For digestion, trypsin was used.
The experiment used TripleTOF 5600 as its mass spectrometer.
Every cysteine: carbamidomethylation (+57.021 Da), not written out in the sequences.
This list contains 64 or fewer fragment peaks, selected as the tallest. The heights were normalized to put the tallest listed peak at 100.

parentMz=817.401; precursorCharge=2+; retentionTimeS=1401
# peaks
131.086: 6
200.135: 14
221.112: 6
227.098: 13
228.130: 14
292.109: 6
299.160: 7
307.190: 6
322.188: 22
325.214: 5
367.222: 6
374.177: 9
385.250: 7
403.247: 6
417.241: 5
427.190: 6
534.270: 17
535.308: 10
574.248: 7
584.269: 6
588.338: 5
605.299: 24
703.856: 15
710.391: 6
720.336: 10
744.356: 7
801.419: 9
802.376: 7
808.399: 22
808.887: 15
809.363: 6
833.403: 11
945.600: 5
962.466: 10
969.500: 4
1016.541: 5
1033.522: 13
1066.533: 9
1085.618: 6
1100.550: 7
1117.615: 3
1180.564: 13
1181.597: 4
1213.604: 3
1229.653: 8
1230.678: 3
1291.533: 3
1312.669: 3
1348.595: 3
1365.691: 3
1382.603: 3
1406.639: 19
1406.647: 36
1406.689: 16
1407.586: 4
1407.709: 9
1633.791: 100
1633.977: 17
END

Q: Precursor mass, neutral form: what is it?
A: It is 1632.787 Da, since (m/z − 1.00728) × 2 gives that value.

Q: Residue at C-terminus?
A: Arginine, R.

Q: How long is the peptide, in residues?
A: Residues: 14.

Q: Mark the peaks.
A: y2 +FR = 322.188; y4 +PD = 534.270; y5 +A = 605.299; y6 +D = 720.336; y7 +L = 833.403; y8 +E = 962.466; y10 +FA = 1180.564; y12 +PE = 1406.647; b2 +QV = 228.130; y13-H2O^2 = 744.356; b5-NH3 = 584.269; a2 = 200.135; precursor-H2O^2 = 808.399; precursor-NH3^2 = 808.887; precursor = 1633.791; int PEFAE = 574.248

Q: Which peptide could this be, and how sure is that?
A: QVPEFAELDAPDFR
Certainty: fairly confident, 90%
Alternatives: none

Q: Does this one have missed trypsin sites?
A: No missed sites.

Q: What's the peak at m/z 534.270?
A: The ion at m/z 534.270 is y4, corresponding to the last 4 residues (PDFR), charge 1+.

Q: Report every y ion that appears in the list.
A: y2, y4, y5, y6, y7, y8, y10 and y12.

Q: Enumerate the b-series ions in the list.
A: b2.